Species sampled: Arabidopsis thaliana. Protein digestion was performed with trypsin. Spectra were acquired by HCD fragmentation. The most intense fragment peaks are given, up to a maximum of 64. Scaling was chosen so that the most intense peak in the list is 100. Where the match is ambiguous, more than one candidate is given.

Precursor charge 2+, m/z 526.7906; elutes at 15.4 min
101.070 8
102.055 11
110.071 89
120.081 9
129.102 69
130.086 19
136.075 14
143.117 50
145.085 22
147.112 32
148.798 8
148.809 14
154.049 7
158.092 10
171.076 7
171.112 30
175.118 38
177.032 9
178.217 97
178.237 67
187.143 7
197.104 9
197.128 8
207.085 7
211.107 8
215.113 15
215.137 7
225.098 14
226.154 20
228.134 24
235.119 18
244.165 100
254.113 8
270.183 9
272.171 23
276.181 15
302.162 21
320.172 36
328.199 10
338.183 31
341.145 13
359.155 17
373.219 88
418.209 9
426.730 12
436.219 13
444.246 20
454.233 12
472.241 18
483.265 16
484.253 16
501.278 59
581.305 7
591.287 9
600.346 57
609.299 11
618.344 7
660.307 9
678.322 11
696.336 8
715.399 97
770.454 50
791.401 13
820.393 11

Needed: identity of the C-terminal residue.
K, that is, lysine.

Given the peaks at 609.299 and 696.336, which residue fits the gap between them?
A gap of 87.037 fits serine (S), residue mass 87.032.

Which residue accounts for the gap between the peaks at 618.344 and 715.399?
Between the peaks lies a gap of 97.055, matching proline (P), for which the residue mass is 97.053.

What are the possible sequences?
{"LSHPSSSLPK": 0.99}

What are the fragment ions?
147.112 [y1 +K] | 244.165 [y2 +P] | 618.344 [y6] | 715.399 [y7 +P] | 426.730 [y8++ +H] | 338.183 [b3 +LSH] | 609.299 [b6 +PSS] | 696.336 [b7 +S] | 129.102 [y1-H2O] | 130.086 [y1-NH3] | 226.154 [y2-H2O] | 320.172 [b3-H2O] | 591.287 [b6-H2O] | 678.322 [b7-H2O] | 791.401 [b8-H2O] | 581.305 [a6] | 359.155 [int PSSS] | 472.241 [int PSSSL] | 110.071 [H immonium]

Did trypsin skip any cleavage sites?
No missed sites.

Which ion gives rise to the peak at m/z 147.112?
m/z 147.112 is due to y1, that is, the last residue (K), charge 1+.

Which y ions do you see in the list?
y1, y2, y6, y7 and y8.